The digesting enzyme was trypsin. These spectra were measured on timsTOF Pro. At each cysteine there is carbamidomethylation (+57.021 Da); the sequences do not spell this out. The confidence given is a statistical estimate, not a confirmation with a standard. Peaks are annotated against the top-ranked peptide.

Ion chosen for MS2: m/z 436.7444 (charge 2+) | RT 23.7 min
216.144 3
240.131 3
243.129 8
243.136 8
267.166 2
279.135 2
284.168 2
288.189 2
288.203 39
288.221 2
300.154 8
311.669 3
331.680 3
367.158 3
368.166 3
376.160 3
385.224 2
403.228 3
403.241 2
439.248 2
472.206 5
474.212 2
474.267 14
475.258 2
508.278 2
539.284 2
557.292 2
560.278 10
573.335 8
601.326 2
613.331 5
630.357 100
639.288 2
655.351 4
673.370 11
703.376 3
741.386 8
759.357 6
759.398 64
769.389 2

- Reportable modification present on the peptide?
  No modifications to list.

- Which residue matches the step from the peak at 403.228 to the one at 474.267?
  The difference is 71.039, which corresponds to alanine (A), residue mass 71.037.

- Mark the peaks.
  y6 at 630.357; y7 at 759.398; y2 at 288.203; y4 at 474.267; y5 at 573.335; b3 at 300.154; y7-18 at 741.386; b2 at 243.136; y6-17 at 613.331; y3 at 403.228

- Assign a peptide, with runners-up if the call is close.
  IEGVADIR, probability 99%

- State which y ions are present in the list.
  y2, y3, y4, y5, y6 and y7.

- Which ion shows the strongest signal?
  The ion y6 accounts for m/z 630.357: the last 6 residues (GVADIR), charge 1+.

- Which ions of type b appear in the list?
  b2 and b3.